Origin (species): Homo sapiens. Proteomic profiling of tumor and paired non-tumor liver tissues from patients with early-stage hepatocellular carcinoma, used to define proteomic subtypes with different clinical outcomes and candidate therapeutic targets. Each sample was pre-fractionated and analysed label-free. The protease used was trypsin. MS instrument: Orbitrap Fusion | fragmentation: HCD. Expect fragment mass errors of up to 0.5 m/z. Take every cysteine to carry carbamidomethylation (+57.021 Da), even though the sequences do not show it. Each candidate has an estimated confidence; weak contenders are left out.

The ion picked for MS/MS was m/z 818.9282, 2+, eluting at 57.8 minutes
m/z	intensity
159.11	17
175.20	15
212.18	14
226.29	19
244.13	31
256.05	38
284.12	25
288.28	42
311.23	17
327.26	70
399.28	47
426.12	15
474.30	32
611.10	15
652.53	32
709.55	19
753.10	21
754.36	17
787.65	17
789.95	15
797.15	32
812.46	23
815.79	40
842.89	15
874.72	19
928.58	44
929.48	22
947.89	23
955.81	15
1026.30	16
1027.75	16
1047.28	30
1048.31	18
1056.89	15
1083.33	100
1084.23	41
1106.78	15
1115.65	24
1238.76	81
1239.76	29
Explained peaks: imm. W at 159.11; b2 at 284.12; b3 at 399.28; y11-H2O++ at 611.10; y6 at 652.53; b6 at 709.55; y7 at 815.79; y8 at 928.58; y8 iso1 at 929.48; y9 at 1027.75; y11 at 1238.76; y11 iso1 at 1239.76
First choice: PWDPNVLYGPLHTK
Probability correct: 85%
Elemental formula: C78H113N19O20 | Precursor mass error: +0.6 ppm | Backbone bonds with an ion: 6 of 13 | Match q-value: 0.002 | Source protein: Alpha-aminoadipic semialdehyde dehydrogenase (ALDH7A1, P49419) | Location: 362-375 | Organism: Homo sapiens | Measured neutral mass: 1635.842 Da | Peptide ends: one end was not made by the enzyme | Residues whose order the peaks leave open: P1-W2, P4-N5, G9-K14